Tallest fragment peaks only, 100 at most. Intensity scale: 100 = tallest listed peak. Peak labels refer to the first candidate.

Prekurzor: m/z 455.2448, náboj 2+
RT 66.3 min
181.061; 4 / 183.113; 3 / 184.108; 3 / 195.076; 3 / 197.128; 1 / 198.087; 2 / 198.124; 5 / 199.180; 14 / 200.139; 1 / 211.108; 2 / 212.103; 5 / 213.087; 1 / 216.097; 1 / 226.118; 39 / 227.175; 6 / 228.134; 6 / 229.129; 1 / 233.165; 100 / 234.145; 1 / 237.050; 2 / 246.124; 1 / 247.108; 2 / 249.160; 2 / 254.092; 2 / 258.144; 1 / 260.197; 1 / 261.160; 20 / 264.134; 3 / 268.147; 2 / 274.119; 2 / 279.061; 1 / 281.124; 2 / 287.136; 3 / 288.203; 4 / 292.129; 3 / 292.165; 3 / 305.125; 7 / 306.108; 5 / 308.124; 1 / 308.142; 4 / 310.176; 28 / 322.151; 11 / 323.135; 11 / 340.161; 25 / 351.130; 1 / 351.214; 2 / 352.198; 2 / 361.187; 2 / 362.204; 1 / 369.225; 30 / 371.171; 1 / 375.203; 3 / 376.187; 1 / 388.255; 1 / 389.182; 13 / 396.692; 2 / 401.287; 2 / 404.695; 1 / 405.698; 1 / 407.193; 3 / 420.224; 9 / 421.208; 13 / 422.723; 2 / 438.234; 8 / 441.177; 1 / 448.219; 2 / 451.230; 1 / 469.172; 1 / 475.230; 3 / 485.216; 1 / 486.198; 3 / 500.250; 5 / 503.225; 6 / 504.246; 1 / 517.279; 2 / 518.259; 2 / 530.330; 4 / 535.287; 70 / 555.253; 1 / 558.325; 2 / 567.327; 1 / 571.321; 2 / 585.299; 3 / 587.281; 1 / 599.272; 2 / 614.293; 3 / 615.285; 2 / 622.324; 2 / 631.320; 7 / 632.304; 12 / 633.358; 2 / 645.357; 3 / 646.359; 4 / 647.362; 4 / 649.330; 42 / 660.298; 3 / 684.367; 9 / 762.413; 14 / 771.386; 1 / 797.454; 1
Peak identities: 184.11 internal NP-28, 198.12 internal PQ-28, 200.14 internal LN-28, 212.10 internal NP, 226.12 internal PQ, 228.13 internal LN, 233.17 a2, 261.16 b2, 264.13 internal QY-28, 268.15 y4(2+), 292.13 internal QY, 292.17 y2-18, 310.18 y2, 340.16 internal NPQ, 375.20 b3, 389.18 internal PQY, 420.22 y3-18, 421.21 y3-17, 438.23 y3, 503.23 internal NPQY, 517.28 y4-18, 518.26 y4-17, 535.29 y4, 632.30 y5-17, 649.33 y5, 762.41 y6
Sequence: FLNPQYK [very strong]
Formula: C44H64N10O11
Matched intensity: 65%
From protein: Membrane-bound lytic murein transglycosylase, putative (CT0979, Q8KDR6)
Location: 363-369
Observed mass: 908.475 Da
Residues the ladder does not order: Y6-K7

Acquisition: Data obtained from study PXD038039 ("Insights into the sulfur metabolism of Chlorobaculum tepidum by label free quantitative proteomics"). Sample organism: Chlorobaculum tepidum TLS. Proteolytic enzyme: trypsin. The technique used to fragment the peptides was HCD.